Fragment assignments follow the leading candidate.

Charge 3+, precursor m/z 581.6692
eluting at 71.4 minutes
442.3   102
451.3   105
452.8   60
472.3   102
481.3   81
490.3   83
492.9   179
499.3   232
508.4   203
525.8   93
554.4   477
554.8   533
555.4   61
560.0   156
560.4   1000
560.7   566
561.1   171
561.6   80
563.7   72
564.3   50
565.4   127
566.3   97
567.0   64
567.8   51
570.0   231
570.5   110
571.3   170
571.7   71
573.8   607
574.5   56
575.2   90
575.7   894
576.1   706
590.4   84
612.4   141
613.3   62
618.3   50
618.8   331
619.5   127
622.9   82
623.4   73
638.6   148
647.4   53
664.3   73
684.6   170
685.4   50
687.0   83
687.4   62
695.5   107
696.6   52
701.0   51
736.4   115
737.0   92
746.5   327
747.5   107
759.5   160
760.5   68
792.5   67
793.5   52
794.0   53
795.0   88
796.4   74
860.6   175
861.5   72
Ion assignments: y4 499.3 | y5 612.4 | y6 759.5 | b4 746.5 | b6^2+ 492.9 | b8^2+ 622.9 | b9^2+ 687.0 | b10^2+ 736.4 | y4-H2O 481.3 | p-H2O^3+ 575.7 | y5 13C 613.3 | b4 13C 747.5 | y6 13C 760.5
Peptide: [TMTpro]-ISLQHTM[Oxidation]IQVPR (99%)
Modifications: a TMTpro tag on the N-terminus and oxidation on M7
Formula: C70[13C]7H132N20[15N]2O21S
Share of listed intensity explained: 23%
Cleavages seen: 6 of 11
Protein's organism: Macaca mulatta
Residues the ladder does not order: I1-Q4, H5-T6, P11-R12

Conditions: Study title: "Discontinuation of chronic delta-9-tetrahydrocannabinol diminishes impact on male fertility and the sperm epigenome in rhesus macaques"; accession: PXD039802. Taxon: Macaca mulatta. The proteins were cleaved with trypsin. Measurements were performed with Orbitrap Fusion as the instrument. Fragment masses are of low resolution, good to about 0.5 m/z.